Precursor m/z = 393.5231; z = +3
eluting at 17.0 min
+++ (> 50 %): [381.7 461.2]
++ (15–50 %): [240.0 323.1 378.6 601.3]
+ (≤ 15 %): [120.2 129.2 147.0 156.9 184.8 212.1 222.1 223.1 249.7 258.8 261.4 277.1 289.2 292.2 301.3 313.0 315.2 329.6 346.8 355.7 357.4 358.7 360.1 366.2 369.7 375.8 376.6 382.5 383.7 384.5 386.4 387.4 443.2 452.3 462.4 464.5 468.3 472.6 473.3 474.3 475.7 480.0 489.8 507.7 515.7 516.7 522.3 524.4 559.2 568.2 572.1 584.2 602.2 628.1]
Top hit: EQFEM(+15.99)LTHK - 90%
Molecular formula: C51H79N13O17S | Monoisotopic mass: 1177.5438 Da | Share of listed intensity explained: 47% | Bond coverage: 2 of 8 | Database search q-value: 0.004 | Protein: Small ribosomal subunit protein uS10 (rpsJ, A0A2T5IPA1) | Location: 63-71 | Order taken from the database: E1-Q2, F3-E4, M5-K9
Ion assignments:
ion	m/z
imm(F)	120.2
b2-H2O	240.0
y5^2	323.1
y6-H2O^2	378.6
y7^2	461.2

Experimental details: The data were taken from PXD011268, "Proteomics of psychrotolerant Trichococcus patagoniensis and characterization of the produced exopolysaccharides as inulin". The sample was taken from Trichococcus patagoniensis. The sample: strain: DSM 18806T; material: cells; treatment: growth at 30 °C; extract: French press lysate, in-gel tryptic digest; fraction: gel slice d. The peptides come from proteins digested with trypsin. Instrument: LTQ Orbitrap; fragmentation: CID. Low-resolution MS/MS; allow 0.5 m/z on fragment masses.